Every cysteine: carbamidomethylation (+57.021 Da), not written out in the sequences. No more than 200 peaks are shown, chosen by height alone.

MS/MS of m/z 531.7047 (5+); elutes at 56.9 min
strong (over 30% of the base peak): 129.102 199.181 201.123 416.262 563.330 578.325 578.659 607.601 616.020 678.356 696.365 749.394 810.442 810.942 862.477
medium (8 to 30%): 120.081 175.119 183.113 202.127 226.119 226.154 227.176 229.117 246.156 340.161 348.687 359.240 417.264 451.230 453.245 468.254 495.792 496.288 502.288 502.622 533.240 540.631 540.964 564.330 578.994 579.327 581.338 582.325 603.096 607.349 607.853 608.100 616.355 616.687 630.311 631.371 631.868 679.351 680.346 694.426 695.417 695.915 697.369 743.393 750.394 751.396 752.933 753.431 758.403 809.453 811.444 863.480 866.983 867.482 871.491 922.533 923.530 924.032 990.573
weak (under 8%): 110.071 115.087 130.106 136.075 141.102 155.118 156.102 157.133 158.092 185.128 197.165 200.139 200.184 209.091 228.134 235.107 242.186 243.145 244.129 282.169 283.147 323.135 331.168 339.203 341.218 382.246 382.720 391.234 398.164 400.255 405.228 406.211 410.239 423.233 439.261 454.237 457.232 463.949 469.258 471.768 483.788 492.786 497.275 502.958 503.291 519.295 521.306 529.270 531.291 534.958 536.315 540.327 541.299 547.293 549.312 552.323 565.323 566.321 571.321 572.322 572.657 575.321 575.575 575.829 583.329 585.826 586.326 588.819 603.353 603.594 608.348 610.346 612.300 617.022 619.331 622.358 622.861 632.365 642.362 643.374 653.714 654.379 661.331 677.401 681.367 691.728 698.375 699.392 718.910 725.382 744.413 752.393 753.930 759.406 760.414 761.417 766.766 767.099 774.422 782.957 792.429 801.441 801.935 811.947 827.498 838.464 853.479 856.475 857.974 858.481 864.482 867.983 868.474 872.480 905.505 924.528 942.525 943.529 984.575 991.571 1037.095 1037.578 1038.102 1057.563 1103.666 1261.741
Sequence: DLKPQNLLIDDKGTIKLADFGLAR
Estimated probability: 0.99
Close rivals: -
Mods: none | Monoisotopic mass: 2653.4803 Da | Precursor error: +2.6 ppm | Cleavages seen: 20 of 23 | Protein match: Cyclin-dependent kinase 1 (CDK1, P06493) | Protein positions: 128-151 | Taxon: Homo sapiens | Stretches of unproven order: D1-L2, P4-Q5, G13-T14
Interpreted peaks:
mz,ion
175.119,y1
246.156,y2
359.240,y3
416.262,y4
563.330,y5
282.169,y5 2+
678.356,y6
749.394,y7
862.477,y8
990.573,y9
495.792,y9 2+
1103.666,y10
631.371,y12 2+
695.417,y13 2+
463.949,y13 3+
752.933,y14 2+
502.288,y14 3+
810.442,y15 2+
540.631,y15 3+
866.983,y16 2+
578.325,y16 3+
923.530,y17 2+
616.020,y17 3+
653.714,y18 3+
1037.095,y19 2+
691.728,y19 3+
766.766,y21 3+
229.117,b2
582.325,b5
696.365,b6
348.687,b6 2+
809.453,b7
405.228,b7 2+
922.533,b8
575.829,b10 2+
158.092,y1-NH3
661.331,y6-NH3
331.168,y6-NH3 2+
423.233,y8-NH3 2+
622.358,y12-H2O 2+
744.413,y14-NH3 2+
801.441,y15-H2O 2+
801.935,y15-NH3 2+
857.974,y16-H2O 2+
339.203,b3-H2O
792.429,b7-NH3
905.505,b8-NH3
1037.578,b19-H2O 2+
201.123,a2
157.133,int LA-CO
185.128,int LA
199.181,int LL-CO
200.139,int NL-CO
226.119,int PQ
226.154,int KP
227.176,int LL
228.134,int NL
242.186,int LK
244.129,int DK
340.161,int PQN
341.218,int NLL
400.255,int KGTI
453.245,int PQNL
457.232,int LIDD
468.254,int KPQN
120.081,immonium F
200.184,int LL-CO isotope
202.127,a2 isotope
417.264,y4 isotope
469.258,int KPQN isotope
502.622,y14 3+ isotope
502.958,y14 3+ 2nd isotope
503.291,y14 3+ 3rd isotope
540.964,y15 3+ isotope
541.299,y15 3+ 2nd isotope
564.330,y5 isotope
578.659,y16 3+ isotope
578.994,y16 3+ 2nd isotope
579.327,y16 3+ 3rd isotope
583.329,b5 isotope
616.355,y17 3+ isotope
616.687,y17 3+ 2nd isotope
617.022,y17 3+ 3rd isotope
622.861,y12-H2O 2+ isotope
631.868,y12 2+ isotope
632.365,y12 2+ 2nd isotope
695.915,y13 2+ isotope
697.369,b6 isotope
698.375,b6 2nd isotope
750.394,y7 isotope
751.396,y7 2nd isotope
752.393,y7 3rd isotope
753.431,y14 2+ isotope
753.930,y14 2+ 2nd isotope
767.099,y21 3+ isotope
810.942,y15 2+ isotope
811.444,y15 2+ 2nd isotope
811.947,y15 2+ 3rd isotope
858.481,y16-H2O 2+ isotope
863.480,y8 isotope
864.482,y8 2nd isotope
867.482,y16 2+ isotope
867.983,y16 2+ 2nd isotope
924.032,y17 2+ isotope
924.528,y17 2+ 2nd isotope
991.571,y9 isotope

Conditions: The sample analysed here came from Homo sapiens. The sample was digested using trypsin. Method used for fragmentation: HCD.